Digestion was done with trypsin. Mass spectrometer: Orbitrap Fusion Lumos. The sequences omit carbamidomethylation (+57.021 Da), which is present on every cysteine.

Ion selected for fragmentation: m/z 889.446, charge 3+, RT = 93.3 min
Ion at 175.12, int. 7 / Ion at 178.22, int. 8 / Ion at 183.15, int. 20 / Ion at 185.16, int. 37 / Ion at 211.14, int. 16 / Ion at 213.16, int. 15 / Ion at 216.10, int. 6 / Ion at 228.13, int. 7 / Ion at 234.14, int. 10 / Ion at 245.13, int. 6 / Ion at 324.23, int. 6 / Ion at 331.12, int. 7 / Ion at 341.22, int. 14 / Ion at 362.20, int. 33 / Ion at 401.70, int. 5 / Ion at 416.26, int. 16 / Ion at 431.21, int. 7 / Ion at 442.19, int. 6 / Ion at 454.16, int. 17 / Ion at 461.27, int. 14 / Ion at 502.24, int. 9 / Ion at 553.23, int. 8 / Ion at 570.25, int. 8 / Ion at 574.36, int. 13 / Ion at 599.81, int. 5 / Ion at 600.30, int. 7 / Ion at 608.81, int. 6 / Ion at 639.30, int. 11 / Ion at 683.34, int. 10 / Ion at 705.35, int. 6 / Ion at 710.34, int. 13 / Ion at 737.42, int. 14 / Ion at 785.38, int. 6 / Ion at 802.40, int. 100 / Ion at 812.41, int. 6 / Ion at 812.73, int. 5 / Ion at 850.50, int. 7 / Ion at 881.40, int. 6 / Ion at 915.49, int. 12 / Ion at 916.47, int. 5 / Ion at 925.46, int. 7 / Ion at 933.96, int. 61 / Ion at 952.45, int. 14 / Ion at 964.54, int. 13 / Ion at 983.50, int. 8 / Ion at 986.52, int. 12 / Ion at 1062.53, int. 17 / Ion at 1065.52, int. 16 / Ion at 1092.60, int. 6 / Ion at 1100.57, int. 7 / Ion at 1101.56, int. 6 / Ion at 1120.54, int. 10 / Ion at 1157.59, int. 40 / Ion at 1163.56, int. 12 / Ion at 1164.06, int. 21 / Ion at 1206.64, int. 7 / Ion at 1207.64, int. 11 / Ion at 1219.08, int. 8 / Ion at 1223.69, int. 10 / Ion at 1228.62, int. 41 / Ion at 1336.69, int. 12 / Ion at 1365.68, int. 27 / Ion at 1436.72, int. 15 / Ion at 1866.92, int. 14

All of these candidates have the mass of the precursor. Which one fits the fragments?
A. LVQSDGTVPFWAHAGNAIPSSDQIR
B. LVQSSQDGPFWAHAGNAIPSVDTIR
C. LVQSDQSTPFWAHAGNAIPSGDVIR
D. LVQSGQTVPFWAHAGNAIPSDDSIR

Best fit: A

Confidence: firm
Peak identities: 175.12 y1, 183.15 internal IP-CO, 185.16 a2, 211.14 internal IP, 213.16 b2, 216.10 internal QS, 228.13 internal VQ, 245.13 internal PF, 331.12 internal QSD, 341.22 b3, 401.70 y7++, 416.26 y3, 431.21 internal PFW, 502.24 internal PFWA, 639.30 internal PFWAH, 683.34 y13++, 705.35 y6, 710.34 internal PFWAHA, 785.38 y7-NH3, 802.40 y7, 915.49 y8, 925.46 y17-NH3++, 933.96 y17++, 983.50 y18++, 986.52 y9, 1062.53 y20++, 1100.57 y10, 1157.59 y11, 1163.56 y22++, 1164.06 y22++ iso1, 1219.08 y23-NH3++, 1228.62 y12, 1365.68 y13, 1436.72 y14, 1866.92 y17